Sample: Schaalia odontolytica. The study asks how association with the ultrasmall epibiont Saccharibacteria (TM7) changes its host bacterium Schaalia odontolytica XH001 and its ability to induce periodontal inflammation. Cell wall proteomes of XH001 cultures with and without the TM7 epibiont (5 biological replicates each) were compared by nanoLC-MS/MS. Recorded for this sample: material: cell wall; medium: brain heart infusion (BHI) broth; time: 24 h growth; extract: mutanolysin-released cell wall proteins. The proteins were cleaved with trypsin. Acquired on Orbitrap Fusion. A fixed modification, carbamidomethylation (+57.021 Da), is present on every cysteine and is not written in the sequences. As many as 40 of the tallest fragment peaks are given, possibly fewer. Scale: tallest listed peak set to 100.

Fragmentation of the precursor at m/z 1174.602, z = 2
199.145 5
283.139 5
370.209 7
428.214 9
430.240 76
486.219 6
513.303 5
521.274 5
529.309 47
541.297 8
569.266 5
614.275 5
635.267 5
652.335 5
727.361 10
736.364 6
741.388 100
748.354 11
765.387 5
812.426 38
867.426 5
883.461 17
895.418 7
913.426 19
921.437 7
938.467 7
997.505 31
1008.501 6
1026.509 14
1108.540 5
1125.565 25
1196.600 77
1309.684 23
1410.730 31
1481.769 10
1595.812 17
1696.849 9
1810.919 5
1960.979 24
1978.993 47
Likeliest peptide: VVGNPANTNATIAQNAAPDVPASR
Probability: 0.99
Mods: none
Formula: C98H162N32O35
Calculated mass: 2347.1880 Da
Share of listed intensity explained: 85%
Bonds covered: 15 of 23
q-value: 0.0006
Specificity: one end was not made by the enzyme
Assignments:
199.145 5 b2+
283.139 5 internal NPA
370.209 7 b4+
428.214 9 unassigned
430.240 76 y4+
486.219 6 unassigned
513.303 5 unassigned
521.274 5 b6-NH3+
529.309 47 y5+
541.297 8 unassigned
569.266 5 internal PANTNA
614.275 5 unassigned
635.267 5 unassigned
652.335 5 b7+
727.361 10 unassigned
736.364 6 b8-NH3+
741.388 100 y7+
748.354 11 unassigned
765.387 5 unassigned
812.426 38 y8+
867.426 5 b9+
883.461 17 y9+
895.418 7 unassigned
913.426 19 unassigned
921.437 7 b10-NH3+
938.467 7 b10+
997.505 31 y10+
1008.501 6 unassigned
1026.509 14 unassigned
1108.540 5 y11-NH3+
1125.565 25 y11+
1196.600 77 y12+
1309.684 23 y13+
1410.730 31 y14+
1481.769 10 y15+
1595.812 17 y16+
1696.849 9 y17+
1810.919 5 unassigned
1960.979 24 y20-H2O+
1978.993 47 y20+